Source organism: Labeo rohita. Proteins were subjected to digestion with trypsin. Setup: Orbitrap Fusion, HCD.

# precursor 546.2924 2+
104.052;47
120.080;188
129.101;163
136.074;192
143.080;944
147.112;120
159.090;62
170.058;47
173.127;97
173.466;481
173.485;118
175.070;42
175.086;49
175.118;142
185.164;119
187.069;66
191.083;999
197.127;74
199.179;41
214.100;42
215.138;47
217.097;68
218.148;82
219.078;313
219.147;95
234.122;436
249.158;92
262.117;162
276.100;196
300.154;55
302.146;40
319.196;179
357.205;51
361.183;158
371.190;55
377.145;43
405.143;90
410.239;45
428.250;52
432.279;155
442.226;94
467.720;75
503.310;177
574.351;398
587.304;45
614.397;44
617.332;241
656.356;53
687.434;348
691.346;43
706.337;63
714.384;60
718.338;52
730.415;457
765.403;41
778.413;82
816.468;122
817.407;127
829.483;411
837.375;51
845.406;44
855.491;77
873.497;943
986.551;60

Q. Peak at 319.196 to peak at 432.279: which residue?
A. The spacing of 113.083 matches leucine or isoleucine (L/I), whose residue mass is 113.084.

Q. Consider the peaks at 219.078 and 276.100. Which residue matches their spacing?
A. gap=57.022; residue=glycine (G); residue mass=57.021

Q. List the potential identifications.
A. SMGEIAALTAK (almost certain, 99%)

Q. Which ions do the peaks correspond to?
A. 147.112 [y1+], 218.148 [y2+], 319.196 [y3+], 432.279 [y4+], 503.310 [y5+], 574.351 [y6+], 687.434 [y7+], 816.468 [y8+], 873.497 [y9+], 219.078 [b2+], 276.100 [b3+], 405.143 [b4+], 129.101 [y1-H2O+], 855.491 [y9-H2O+], 428.250 [y9-H2O++], 191.083 [a2+], 377.145 [a4+], 143.080 [AA internal], 187.069 [GE internal], 197.127 [LT-H2O internal], 215.138 [LT internal], 300.154 [GEI internal], 371.190 [GEIA internal], 104.052 [imm. M]

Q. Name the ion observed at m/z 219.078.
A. The peak at m/z 219.078 belongs to b2+, i.e. the first 2 residues (SM), charge 1+.